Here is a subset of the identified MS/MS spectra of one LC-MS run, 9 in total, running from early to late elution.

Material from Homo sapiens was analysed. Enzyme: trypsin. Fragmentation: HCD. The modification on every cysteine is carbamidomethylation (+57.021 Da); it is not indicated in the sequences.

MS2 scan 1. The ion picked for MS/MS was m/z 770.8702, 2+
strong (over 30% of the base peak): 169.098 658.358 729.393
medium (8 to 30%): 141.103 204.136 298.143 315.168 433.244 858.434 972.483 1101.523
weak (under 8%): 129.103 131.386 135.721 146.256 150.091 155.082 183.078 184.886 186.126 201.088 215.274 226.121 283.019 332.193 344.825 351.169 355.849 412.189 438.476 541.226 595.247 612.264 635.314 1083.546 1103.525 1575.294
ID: Q[+0.9840]AAPAENEAPQTQGK
Confidence: 0.99
Other possibilities: nothing close
Protein match: Neuronal PAS domain-containing protein 1 (NPAS1, Q99742) | Organism: Homo sapiens | Observed mass: 1539.726 Da
Labelled peaks:
ion	m/z
y1-18	129.103
int AP-28	141.103
int AP	169.098
b2-18	183.078
y2-18	186.126
b2	201.088
y2	204.136
int PQ	226.121
int PAE	298.143
y3-17	315.168
y3	332.193
b4-18	351.169
int PAEN	412.189
y4	433.244
int PAENE	541.226
int PAENEA	612.264
y12^2	635.314
y6	658.358
y7	729.393
y8	858.434
y9	972.483
y10	1101.523

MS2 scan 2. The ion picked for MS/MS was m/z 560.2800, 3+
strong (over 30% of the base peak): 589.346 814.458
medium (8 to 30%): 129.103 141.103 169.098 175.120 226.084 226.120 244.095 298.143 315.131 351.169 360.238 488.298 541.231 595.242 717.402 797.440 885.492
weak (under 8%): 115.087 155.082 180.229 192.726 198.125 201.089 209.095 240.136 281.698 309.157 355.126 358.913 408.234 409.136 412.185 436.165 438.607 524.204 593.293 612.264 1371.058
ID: [-17.0265]-QAAPAENEAPQTQGKR
Confidence: 0.99
Other possibilities: nothing close
Protein match: Neuronal PAS domain-containing protein 1 (NPAS1, Q99742) | Organism: Homo sapiens | Observed mass: 1677.818 Da
Labelled peaks:
ion	m/z
int AP-28	141.103
a2	155.082
int AP	169.098
y1	175.120
int AE	201.089
int EN-18	226.084
a3	226.120
int AAP	240.136
int EN	244.095
int PAE	298.143
int AEN	315.131
b4	351.169
y3	360.238
int PAEN	412.185
y4	488.298
int PAENE	541.231
y5	589.346
int PAENEA	612.264
y6	717.402
y7	814.458
y8	885.492

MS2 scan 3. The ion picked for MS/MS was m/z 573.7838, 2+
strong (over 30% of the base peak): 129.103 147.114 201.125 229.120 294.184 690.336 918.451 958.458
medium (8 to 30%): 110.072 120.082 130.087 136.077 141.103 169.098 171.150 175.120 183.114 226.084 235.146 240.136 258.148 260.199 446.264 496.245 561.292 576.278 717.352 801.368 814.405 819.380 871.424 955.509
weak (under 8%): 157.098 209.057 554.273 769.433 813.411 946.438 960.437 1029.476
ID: VEVEEDGQ[+0.9840]LK
Confidence: 0.99
Other possibilities: nothing close
Observed mass: 1145.553 Da
Labelled peaks:
ion	m/z
y1-18	129.103
y1-17	130.087
y1	147.114
a2	201.125
b2	229.120
y2	260.199
y4	446.264
y5	561.292
y6	690.336
y7-18	801.368
y7	819.380
y8	918.451
y9-18	1029.476

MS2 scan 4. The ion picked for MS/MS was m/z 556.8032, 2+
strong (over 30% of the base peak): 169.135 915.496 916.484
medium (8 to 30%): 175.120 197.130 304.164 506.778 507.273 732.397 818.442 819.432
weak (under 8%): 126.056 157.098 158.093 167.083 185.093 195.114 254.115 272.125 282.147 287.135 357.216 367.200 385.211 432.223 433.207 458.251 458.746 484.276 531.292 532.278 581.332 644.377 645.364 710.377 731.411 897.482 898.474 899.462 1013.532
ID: VPPSSLVQ[+0.9840]ER
Confidence: 0.99
Other possibilities: nothing close
Protein match: Neuronal PAS domain-containing protein 1 (NPAS1, Q99742) | Organism: Homo sapiens | Observed mass: 1111.592 Da
Labelled peaks:
ion	m/z
int PS-28	157.098
y1-17	158.093
int PS-18	167.083
a2	169.135
y1	175.120
int PS	185.093
int PP	195.114
b2	197.130
int PSS-18	254.115
int PSS	272.125
int PPS	282.147
y2-17	287.135
y2	304.164
int PSSL	385.211
y3	433.207
y8^2	458.746
y9^2	507.273
y4	532.278
b6	581.332
y5	645.364
y6	732.397
y7	819.432
y8-18	898.474
y8-17	899.462
y8	916.484
y9	1013.532

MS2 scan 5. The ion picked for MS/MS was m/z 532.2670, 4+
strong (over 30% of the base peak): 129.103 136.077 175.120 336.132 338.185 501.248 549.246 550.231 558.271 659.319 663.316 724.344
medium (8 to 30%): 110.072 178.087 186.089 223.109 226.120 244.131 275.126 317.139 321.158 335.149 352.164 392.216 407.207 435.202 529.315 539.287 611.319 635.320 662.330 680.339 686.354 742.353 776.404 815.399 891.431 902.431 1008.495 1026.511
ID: QSHVDLLDKGQVM[+15.9949]TGYYR
Confidence: 0.90
Other possibilities: nothing close
Protein match: Neuronal PAS domain-containing protein 1 (NPAS1, Q99742) | Organism: Homo sapiens | Observed mass: 2125.039 Da
Labelled peaks:
ion	m/z
immonium H	110.072
immonium Y	136.077
y1	175.120
int GQ	186.089
int DK	244.131
b5-18^2	275.126
y2-17	321.158
b3-18	335.149
b3-17	336.132
y2	338.185
int HVD	352.164
b4-17	435.202
y3	501.248
b5-18	549.246
b5-17	550.231
y4	558.271
b11^2	611.319
y5	659.319
b6-18	662.330
b6-17	663.316
b6	680.339
y6-64	742.353
b7-17	776.404
b8-17	891.431
y9-64	1026.511

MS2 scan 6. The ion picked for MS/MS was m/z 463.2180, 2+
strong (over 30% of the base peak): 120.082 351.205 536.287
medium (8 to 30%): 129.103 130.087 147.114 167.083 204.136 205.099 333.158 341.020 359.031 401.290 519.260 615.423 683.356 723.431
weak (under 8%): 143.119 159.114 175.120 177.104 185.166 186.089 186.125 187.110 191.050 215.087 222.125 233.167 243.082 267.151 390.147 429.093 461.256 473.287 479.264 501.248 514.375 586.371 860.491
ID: [-17.0265]-QMFGQFGK
Confidence: 0.99
Other possibilities: nothing close
Observed mass: 924.421 Da
Labelled peaks:
ion	m/z
immonium F	120.082
y1-18	129.103
y1-17	130.087
y1	147.114
int FG-28	177.104
int GQ	186.089
y2-18	186.125
y2-17	187.110
y2	204.136
int FG	205.099
a2	215.087
b2	243.082
int FGQ	333.158
y3	351.205
b3	390.147
y4-18	461.256
y4	479.264
y5-17	519.260
y5	536.287
y6	683.356

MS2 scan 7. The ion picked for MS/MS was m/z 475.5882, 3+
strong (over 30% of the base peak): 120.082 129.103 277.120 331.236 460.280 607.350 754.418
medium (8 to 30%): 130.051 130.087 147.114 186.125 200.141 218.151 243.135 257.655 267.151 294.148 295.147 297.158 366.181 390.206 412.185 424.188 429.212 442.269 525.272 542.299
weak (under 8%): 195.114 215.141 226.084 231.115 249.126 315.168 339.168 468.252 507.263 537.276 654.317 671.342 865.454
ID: GKENLEFFELAK
Confidence: 0.99
Other possibilities: nothing close
Protein match: Neuronal PAS domain-containing protein 1 (NPAS1, Q99742) | Organism: Homo sapiens | Observed mass: 1423.743 Da
Labelled peaks:
ion	m/z
immonium F	120.082
y1-18	129.103
y1-17	130.087
y1	147.114
b2	186.125
y2-18	200.141
int LE-28	215.141
y2	218.151
int LE	243.135
int EF-28	249.126
int FF-28	267.151
int EF	277.120
int FF	295.147
b3-18	297.158
b3	315.168
y3	331.236
int LEF	390.206
b4-17	412.185
int EFF	424.188
b4	429.212
y4-18	442.269
y4	460.280
b5-17	525.272
int LEFF	537.276
b5	542.299
y5	607.350
b6-17	654.317
b6	671.342
y6	754.418
y7-18	865.454

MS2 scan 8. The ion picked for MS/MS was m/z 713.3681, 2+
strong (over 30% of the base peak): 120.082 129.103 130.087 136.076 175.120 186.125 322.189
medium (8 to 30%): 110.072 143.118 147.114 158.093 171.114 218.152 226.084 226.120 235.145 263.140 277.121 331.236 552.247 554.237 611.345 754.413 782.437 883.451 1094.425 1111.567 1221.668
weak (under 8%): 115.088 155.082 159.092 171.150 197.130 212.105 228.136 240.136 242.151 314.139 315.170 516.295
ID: GKEN[+0.9840]LEFFELAK
Confidence: 0.99
Other possibilities: nothing close
Protein match: Neuronal PAS domain-containing protein 1 (NPAS1, Q99742) | Organism: Homo sapiens | Observed mass: 1424.722 Da
Labelled peaks:
ion	m/z
immonium F	120.082
y1-18	129.103
y1-17	130.087
y1	147.114
b2	186.125
y2	218.152
b3	315.170
y3	331.236
y6	754.413
y7	883.451
y9	1111.567

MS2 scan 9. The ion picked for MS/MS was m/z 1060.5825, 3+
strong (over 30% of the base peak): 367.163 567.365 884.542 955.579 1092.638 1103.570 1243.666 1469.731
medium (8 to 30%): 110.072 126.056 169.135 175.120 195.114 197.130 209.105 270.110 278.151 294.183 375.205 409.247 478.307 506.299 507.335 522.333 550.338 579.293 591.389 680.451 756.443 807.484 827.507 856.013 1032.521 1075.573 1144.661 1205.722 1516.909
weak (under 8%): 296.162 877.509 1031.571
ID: [-17.0265]-QDPVRPWGLAPPGDPPPTLLHAGFLPPVVR
Confidence: 0.90
Other possibilities: nothing close
Protein match: Neuronal PAS domain-containing protein 1 (NPAS1, Q99742) | Organism: Homo sapiens | Observed mass: 3178.726 Da
Labelled peaks:
ion	m/z
immonium H	110.072
int PV-28	169.135
y1	175.120
int PP	195.114
int PV	197.130
int HA	209.105
int PGD	270.110
int PPT-18	278.151
int PPV	294.183
int PPT	296.162
int PPGD	367.163
int PPTL	409.247
int PPPTL	506.299
int PPTLL	522.333
y5-17	550.338
y5	567.365
b5	579.293
y6	680.451
y15^2	807.484
y16^2	856.013
y8	884.542
y9	955.579
a10	1075.573
y10	1092.638
b10	1103.570
y11	1205.722
b14	1469.731
y14	1516.909